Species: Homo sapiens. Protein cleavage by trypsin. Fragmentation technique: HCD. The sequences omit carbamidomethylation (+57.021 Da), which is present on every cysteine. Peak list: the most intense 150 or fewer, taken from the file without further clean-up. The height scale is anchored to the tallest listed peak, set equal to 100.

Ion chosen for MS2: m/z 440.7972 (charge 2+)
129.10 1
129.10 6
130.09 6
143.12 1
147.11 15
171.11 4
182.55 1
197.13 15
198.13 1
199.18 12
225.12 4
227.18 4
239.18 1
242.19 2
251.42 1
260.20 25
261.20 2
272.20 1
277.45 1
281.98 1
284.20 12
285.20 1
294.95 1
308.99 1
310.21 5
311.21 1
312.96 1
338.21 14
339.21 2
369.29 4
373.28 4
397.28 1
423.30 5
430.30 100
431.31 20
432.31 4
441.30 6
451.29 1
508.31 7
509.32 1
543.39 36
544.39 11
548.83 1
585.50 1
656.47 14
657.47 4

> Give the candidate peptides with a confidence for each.
[Gln->pyro-Glu]-QLLIGLLK
Match confidence: 99%

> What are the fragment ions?
y1	147.11
y2	260.20
y3	373.28
y4	430.30
y5	543.39
y5++	272.20
y6	656.47
b2	225.12
b3	338.21
b4	451.29
b5	508.31
y1-H2O	129.10
y1-NH3	130.09
y2-H2O	242.19
a2	197.13
a3	310.21
a4	423.30
internal IG-CO	143.12
internal IG	171.11
internal LL-CO	199.18
internal LL	227.18
internal LIG	284.20
internal LLIG	397.28
a2 iso1	198.13
y2 iso1	261.20
internal LIG iso1	285.20
a3 iso1	311.21
b3 iso1	339.21
y4 iso1	431.31
y4 iso2	432.31
b5 iso1	509.32
y5 iso1	544.39
y6 iso1	657.47

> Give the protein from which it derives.
Syndetin (VPS50, Q96JG6), residues 165 to 172.

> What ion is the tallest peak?
m/z 430.30, ion y4, the last 4 residues (GLLK), charge 1+.

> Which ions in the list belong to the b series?
b2, b3, b4 and b5.